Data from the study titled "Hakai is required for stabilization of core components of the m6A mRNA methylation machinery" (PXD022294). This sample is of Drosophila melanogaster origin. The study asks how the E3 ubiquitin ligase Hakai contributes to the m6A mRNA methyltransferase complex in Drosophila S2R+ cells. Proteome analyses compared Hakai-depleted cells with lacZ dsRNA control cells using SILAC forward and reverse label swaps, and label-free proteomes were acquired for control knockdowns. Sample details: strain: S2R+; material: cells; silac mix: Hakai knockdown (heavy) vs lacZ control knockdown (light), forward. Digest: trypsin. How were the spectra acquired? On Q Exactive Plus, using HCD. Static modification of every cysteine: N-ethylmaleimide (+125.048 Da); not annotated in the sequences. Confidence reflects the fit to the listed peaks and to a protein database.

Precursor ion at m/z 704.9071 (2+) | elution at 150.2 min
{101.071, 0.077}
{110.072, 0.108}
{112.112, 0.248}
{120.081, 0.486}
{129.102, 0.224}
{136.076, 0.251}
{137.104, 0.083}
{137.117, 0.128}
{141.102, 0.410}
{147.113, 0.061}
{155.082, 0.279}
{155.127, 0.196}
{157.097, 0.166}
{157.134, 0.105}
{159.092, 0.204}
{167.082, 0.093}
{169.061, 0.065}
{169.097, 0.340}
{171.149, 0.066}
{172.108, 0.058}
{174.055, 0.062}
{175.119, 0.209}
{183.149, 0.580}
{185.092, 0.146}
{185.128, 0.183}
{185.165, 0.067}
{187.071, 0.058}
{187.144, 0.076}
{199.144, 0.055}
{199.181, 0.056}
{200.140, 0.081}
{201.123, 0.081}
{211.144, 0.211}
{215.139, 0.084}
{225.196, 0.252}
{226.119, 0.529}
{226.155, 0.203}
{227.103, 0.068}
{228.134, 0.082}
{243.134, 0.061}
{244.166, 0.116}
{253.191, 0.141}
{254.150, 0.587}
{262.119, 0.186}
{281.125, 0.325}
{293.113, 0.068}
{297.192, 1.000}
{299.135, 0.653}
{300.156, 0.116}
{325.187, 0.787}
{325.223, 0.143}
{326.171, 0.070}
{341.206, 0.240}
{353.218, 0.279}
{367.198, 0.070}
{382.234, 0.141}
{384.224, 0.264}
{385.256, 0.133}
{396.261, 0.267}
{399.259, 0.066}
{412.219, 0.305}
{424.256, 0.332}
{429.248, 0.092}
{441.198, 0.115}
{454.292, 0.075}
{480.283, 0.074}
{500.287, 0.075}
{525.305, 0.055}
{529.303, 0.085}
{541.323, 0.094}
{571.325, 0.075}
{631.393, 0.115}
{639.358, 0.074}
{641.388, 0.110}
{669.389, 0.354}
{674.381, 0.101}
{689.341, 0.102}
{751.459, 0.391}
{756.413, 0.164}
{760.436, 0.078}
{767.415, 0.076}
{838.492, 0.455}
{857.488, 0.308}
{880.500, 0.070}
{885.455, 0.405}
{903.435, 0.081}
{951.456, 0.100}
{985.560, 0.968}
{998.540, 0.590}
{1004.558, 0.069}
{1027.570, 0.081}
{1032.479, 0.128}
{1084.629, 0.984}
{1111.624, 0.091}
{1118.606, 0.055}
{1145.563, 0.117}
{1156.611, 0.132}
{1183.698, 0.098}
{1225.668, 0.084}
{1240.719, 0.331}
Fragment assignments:
y1 +K[+8.0142]	155.127
y2 +W	341.206
y3 +L	454.292
y4 +S	541.323
y6 +PL	751.459
y7 +S	838.492
y8 +F	985.560
y9 +V	1084.629
y10 +V	1183.698
y11 +G	1240.719
y12++ +P	669.389
b2 +AP	169.097
b3 +G	226.119
b4 +V	325.187
b5 +V	424.256
b6 +F	571.325
y1-H2O	137.117
a2	141.102
a4	297.192
a5	396.261
internal-PGV	254.150
internal-PGVV	353.218
internal-LSLW	500.287
Imm-F	120.081
Imm-W	159.092
Proposed peptide: APGVVFSPLSLWK[+8.0142] [0.99]
PTMs: a heavy SILAC label on K13; Formula: C63[13C]6H105N13[15N]2O16; Explained intensity: 47%; Taxon: Drosophila melanogaster; Observed mass: 1407.800 Da; Stretches of unproven order: P8-L9